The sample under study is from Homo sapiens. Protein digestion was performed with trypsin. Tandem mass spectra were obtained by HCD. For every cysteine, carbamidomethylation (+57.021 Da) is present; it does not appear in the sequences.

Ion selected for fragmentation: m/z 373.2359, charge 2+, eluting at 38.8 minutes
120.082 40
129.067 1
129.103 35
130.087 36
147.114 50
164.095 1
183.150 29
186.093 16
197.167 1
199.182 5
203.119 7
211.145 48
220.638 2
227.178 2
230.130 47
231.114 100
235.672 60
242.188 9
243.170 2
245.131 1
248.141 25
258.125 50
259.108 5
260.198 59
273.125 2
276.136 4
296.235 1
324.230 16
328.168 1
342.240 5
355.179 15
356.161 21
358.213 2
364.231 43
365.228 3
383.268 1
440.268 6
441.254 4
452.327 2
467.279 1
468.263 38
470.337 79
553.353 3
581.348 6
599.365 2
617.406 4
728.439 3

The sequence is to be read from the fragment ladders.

The precursor m/z of 373.2359 at charge 2+ translates to a neutral mass of 744.457 Da.

y fragments, read from the C-terminus, starting with one water and one proton (19.018):
y1 147.114: +128.096 = K
y2 260.198: +113.084 = L/I
y4 470.337: +210.139 = possibly L/I + P (order not shown)
y5 617.406: +147.069 = F
What remains between the final y ion and the whole peptide (MH+)? 128.06 = Q

Stepping through the b ions from the N-terminus, beginning from a proton (1.007):
b2 276.136: +275.129 = possibly F + Q, or K + M(+15.99) (order not shown)
b 599.365: +323.229 = residues not identified by this step
Mass difference, last b ion to MH+ minus H2O: 128.09 = K

These steps get as far as QF<210.139>LK, leaving the gaps open. L = Leu or Ile.

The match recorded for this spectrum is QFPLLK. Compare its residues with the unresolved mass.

Gap 210.139 -> PL (210.137)
Its calculated mass is 744.453 Da, and the precursor gives 744.457.

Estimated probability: 0.95
Identified fragments: 147.114 = y1; 260.198 = y2; 470.337 = y4; 235.672 = y4^2+; 617.406 = y5; 276.136 = b2; 599.365 = b5; 129.103 = y1-18; 130.087 = y1-17; 242.188 = y2-18; 243.170 = y2-17; 452.327 = y4-18; 258.125 = b2-18; 259.108 = b2-17; 355.179 = b3-18; 356.161 = b3-17; 468.263 = b4-18; 581.348 = b5-18; 248.141 = a2; 364.231 = precursor-18^2+; 183.150 = int PL-28; 199.182 = int LL-28; 211.145 = int PL; 227.178 = int LL; 245.131 = int FP; 324.230 = int PLL; 358.213 = int FPL; 120.082 = immonium F